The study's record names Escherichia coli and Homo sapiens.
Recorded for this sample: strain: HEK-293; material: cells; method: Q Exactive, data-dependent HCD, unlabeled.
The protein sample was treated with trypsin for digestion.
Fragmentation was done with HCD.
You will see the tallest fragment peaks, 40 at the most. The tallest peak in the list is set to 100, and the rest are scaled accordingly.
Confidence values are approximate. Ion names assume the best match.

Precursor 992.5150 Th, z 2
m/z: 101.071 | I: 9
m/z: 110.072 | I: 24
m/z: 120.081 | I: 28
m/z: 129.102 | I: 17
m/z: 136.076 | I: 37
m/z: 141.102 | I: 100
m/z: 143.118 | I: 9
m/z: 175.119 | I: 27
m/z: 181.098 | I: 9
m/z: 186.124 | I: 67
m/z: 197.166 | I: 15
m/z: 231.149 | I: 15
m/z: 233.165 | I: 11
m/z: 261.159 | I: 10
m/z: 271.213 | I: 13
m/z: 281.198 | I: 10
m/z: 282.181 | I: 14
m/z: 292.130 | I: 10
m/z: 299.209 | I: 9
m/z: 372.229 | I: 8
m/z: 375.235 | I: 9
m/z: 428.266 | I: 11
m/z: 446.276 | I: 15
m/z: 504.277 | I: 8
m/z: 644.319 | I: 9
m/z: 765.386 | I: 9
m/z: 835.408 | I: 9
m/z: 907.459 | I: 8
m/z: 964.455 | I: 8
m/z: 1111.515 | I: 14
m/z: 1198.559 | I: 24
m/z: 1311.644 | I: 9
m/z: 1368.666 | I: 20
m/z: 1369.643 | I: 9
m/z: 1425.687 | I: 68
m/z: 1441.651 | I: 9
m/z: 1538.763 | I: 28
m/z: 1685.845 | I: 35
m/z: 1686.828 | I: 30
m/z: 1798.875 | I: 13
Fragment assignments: 175.12 -> y1, 375.24 -> y3, 504.28 -> y4, 964.46 -> y8, 1198.56 -> y10, 1311.64 -> y11, 1368.67 -> y12, 1425.69 -> y13, 1538.76 -> y14, 1685.85 -> y15, 186.12 -> b1, 299.21 -> b2, 446.28 -> b3, 281.20 -> b2-H2O, 282.18 -> b2-NH3, 428.27 -> b3-H2O, 271.21 -> a2, 233.17 -> int. LF-CO, 261.16 -> int. LF, 120.08 -> F immonium
Leading candidate: (cam)-KLFIGGLSFETTEESLR, likely, 70% / K(cam)LFIGGLSFETTEESLR, long shot, 20%
Protein: Heterogeneous nuclear ribonucleoproteins A2/B1 (HNRNPA2B1, P22626)
Protein positions: 22-38
Species: Homo sapiens
Measured neutral mass: 1983.015 Da